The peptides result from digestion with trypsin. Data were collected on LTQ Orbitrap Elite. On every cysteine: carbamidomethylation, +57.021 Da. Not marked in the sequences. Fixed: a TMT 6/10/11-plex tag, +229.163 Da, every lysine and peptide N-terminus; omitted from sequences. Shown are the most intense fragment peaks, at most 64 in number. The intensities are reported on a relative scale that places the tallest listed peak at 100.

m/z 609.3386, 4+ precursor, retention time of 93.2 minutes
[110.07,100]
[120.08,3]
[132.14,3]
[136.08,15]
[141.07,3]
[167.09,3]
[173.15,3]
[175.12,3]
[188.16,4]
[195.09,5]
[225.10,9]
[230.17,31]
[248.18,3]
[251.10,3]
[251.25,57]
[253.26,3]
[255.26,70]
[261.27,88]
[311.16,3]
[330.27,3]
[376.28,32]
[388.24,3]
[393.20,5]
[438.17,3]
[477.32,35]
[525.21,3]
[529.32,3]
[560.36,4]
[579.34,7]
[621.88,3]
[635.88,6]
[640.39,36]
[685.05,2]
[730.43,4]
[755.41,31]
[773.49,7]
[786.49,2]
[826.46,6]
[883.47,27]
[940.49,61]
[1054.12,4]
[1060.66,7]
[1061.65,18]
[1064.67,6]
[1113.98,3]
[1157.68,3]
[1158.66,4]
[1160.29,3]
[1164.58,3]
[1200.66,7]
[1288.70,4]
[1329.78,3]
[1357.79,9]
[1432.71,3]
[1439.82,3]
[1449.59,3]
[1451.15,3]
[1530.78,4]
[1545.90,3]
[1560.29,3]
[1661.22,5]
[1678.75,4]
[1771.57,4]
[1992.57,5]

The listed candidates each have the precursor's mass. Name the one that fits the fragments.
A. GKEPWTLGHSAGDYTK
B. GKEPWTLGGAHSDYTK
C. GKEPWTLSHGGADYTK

Result: C, GKEPWTLSHGGADYTK.

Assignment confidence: 0.99
Peak annotations:
  110.07 Imm-H
  136.08 Imm-Y
  167.09 internal HG-CO
  195.09 internal HG
  225.10 internal SH
  230.17 intact tag
  376.28 y1
  477.32 y2
  579.34 b6 2+
  635.88 b7 2+
  640.39 y3
  755.41 y4
  773.49 b3
  826.46 y5
  883.47 y6
  940.49 y7
  1157.68 b6
  1164.58 y9
  1357.79 b8